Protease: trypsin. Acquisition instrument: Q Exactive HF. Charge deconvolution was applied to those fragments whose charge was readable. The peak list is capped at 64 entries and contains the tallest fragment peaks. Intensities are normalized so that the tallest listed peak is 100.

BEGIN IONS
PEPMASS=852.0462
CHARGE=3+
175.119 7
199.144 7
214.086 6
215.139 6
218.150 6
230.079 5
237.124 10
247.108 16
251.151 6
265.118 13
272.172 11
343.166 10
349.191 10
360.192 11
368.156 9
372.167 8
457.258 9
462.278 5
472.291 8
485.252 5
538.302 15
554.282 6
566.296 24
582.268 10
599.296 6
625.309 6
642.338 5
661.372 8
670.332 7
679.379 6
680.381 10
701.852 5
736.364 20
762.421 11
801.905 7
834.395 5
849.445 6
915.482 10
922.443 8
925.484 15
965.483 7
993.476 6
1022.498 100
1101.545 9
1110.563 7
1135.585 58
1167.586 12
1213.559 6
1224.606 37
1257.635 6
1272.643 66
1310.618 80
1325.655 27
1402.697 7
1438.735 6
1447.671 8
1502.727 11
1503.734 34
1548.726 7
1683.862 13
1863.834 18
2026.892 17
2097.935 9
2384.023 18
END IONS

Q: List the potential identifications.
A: AVGNDAYAEDTHPGYAWPTYAER, 0.99

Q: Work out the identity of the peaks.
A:
mz,ion
175.119,y1
736.364,y6
922.443,y7
993.476,y8
1213.559,y10
1310.618,y11
1447.671,y12
1548.726,y13
1863.834,y16
2026.892,y17
2097.935,y18
2384.023,y21